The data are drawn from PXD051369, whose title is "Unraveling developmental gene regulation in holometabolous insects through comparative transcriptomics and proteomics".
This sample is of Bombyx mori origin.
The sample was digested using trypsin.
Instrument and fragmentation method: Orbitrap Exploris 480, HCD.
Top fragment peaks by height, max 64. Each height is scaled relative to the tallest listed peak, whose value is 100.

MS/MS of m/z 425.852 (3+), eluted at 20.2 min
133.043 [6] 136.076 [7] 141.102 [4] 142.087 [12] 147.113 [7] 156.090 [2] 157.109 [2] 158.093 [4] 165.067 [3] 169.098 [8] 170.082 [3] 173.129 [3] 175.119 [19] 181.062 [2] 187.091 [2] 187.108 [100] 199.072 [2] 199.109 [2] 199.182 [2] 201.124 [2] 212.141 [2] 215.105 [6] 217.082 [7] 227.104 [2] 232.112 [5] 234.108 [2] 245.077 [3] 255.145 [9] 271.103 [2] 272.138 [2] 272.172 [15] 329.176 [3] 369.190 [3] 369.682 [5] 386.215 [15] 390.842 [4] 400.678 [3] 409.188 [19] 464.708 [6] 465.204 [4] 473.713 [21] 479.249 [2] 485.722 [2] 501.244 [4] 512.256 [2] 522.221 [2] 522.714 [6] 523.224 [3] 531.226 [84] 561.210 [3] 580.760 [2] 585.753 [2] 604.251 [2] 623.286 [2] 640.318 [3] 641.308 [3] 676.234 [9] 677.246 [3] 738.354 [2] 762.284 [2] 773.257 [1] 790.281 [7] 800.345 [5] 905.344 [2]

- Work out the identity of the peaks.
  y1 +R at 175.119, y2 +P at 272.172, y3 +N at 386.215, y4 +D at 501.244, y5++ +R at 329.176, y6++ +C[+57.0215] at 409.188, y7++ +E at 473.713, y8++ +D at 531.226, y9++ +V at 580.760, b2 +DV at 215.105, y1-H2O at 157.109, y1-NH3 at 158.093, y2-NH3 at 255.145, y3-NH3 at 369.190, y5-NH3 at 640.318, y6-NH3 at 800.345, y6-NH3++ at 400.678, y7-H2O++ at 464.708, y7-NH3++ at 465.204, y8-H2O++ at 522.221, y8-NH3++ at 522.714, a2 at 187.108, int(DE-CO) at 217.082, int(DE) at 245.077, int(RD) at 272.138, int(DEC[+57.0215]R) at 561.210, immonium C(cam) at 133.043

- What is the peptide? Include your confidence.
  DVDEC[+57.0215]RDNPR 99%

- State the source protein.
  Fibrillin-2-like (A0A8R2M7C5), residues 576 to 585 (shared; other genes: 1).

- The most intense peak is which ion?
  The peak at m/z 187.108 is a2: the first 2 residues (DV), charge 1+, minus CO.

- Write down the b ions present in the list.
  b2.

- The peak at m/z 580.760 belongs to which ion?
  That peak, m/z 580.760, is y9++: the last 9 residues (VDECRDNPR), charge 2+.